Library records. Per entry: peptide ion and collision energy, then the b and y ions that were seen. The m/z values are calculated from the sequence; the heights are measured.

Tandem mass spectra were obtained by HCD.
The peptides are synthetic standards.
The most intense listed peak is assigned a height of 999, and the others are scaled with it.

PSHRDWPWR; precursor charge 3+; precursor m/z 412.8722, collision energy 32
570.2783, 999 (y8²⁺)
175.1190, 410 (y1)
644.3303, 410 (y4)
458.2510, 310 (y3)
526.7623, 310 (y7²⁺)
361.1983, 90 (y2)
759.3573, 90 (y5)
297.1432, 80 (b5²⁺)
593.2791, 70 (b5)
390.1828, 50 (b6²⁺)
185.0921, 40 (b2)
229.6292, 40 (y3²⁺)
779.3583, 10 (b6)

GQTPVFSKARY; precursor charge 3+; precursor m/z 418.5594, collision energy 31
484.2716, 999 (y8²⁺)
771.4148, 769 (y6)
624.3464, 440 (y5)
386.2110, 330 (y6²⁺)
186.0873, 260 (b2)
409.2194, 240 (y3)
435.7452, 210 (y7²⁺)
967.5359, 210 (y8)
870.4832, 190 (y7)
537.3143, 170 (y4)
182.0812, 100 (y1)
287.1350, 100 (b3)
534.7955, 70 (y9²⁺)
312.6768, 60 (y5²⁺)
338.1823, 50 (y2)
269.1608, 20 (y4²⁺)
384.1878, 20 (b4)
483.2562, 10 (b5)

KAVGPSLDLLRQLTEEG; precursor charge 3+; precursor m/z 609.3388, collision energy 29
811.4672, 999 (b15²⁺)
696.4221, 549 (b13²⁺)
746.9459, 460 (b14²⁺)
639.8801, 200 (b12²⁺)
768.4250, 140 (b8)
205.0819, 130 (y2)
575.8508, 120 (b11²⁺)
299.2078, 60 (b3)
881.5091, 60 (b9)
435.1722, 50 (y4)
540.3140, 50 (b6)
832.4159, 50 (y7)
334.1245, 40 (y3)
356.2292, 40 (b4)
653.3981, 40 (b7)
875.9885, 40 (b16²⁺)
200.1394, 30 (b2)
384.7162, 30 (b8²⁺)
441.2582, 20 (b9²⁺)
945.5000, 20 (y8)

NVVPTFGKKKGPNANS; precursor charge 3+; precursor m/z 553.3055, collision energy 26
722.8990, 999 (y14²⁺)
673.3647, 879 (y13²⁺)
214.1186, 290 (b2)
313.1870, 100 (b3)
772.4332, 40 (y15²⁺)
624.8384, 20 (y12²⁺)
574.3146, 10 (y11²⁺)

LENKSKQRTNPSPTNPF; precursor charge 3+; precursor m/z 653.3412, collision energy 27
848.4423, 999 (b15²⁺)
263.1390, 959 (y2)
692.3706, 160 (b12²⁺)
791.4208, 130 (b14²⁺)
243.1339, 40 (b2)
600.3282, 30 (b10²⁺)
377.1819, 20 (y3)
485.2718, 20 (b4)
575.2824, 20 (y5)
648.8546, 20 (b11²⁺)
740.8970, 20 (b13²⁺)
801.4233, 20 (y14²⁺)
1199.6492, 20 (b10)
357.1768, 10 (b3)

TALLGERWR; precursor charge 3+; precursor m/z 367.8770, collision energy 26
465.2694, 999 (y7²⁺)
500.7880, 519 (y8²⁺)
408.7274, 290 (y6²⁺)
173.0921, 100 (b2)
352.1854, 90 (y5²⁺)
175.1190, 30 (y1)
259.1533, 30 (y3²⁺)
703.3634, 20 (y5)
361.1983, 10 (y2)

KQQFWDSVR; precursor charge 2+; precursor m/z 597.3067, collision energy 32
937.4526, 999 (y7)
1065.5112, 609 (y8)
361.2194, 599 (y3)
809.3940, 599 (y6)
662.3256, 430 (y5)
476.2463, 270 (y4)
920.4261, 270 (b7)
175.1190, 250 (y1)
257.1608, 190 (b2)
833.3940, 90 (b6)
385.2194, 80 (b3)
274.1874, 60 (y2)
532.2878, 40 (b4)
533.2593, 30 (y8²⁺)
405.2007, 20 (y6²⁺)
460.7167, 20 (b7²⁺)
718.3671, 20 (b5)
1019.4945, 20 (b8)

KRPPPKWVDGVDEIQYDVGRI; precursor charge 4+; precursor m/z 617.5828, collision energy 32
752.8990, 999 (b13²⁺)
722.3832, 729 (y6)
559.3198, 559 (y5)
444.2929, 509 (y4)
688.3777, 400 (b12²⁺)
345.2245, 280 (y3)
809.4410, 280 (b14²⁺)
285.2033, 260 (b2)
850.4418, 250 (y7)
630.8642, 170 (b11²⁺)
873.4703, 150 (b15²⁺)
132.1019, 90 (y1)
552.8193, 70 (b9²⁺)
361.6952, 50 (y6²⁺)
459.2542, 50 (b12³⁺)
581.3300, 50 (b10²⁺)
495.3058, 40 (b8²⁺)
704.4566, 40 (b6)
502.2684, 30 (b13³⁺)
288.2030, 20 (y2)
425.7245, 20 (y7²⁺)
445.7716, 20 (b7²⁺)
1104.6312, 20 (b9)
280.1635, 10 (y5²⁺)
352.7319, 10 (b6²⁺)
779.4097, 10 (b20³⁺)

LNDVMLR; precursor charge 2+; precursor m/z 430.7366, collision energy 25
633.3389, 999 (y5)
747.3818, 809 (y6)
419.2435, 659 (y3)
518.3119, 290 (y4)
228.1343, 260 (b2)
175.1190, 170 (y1)
343.1612, 150 (b3)
288.2030, 100 (y2)
374.1945, 20 (y6²⁺)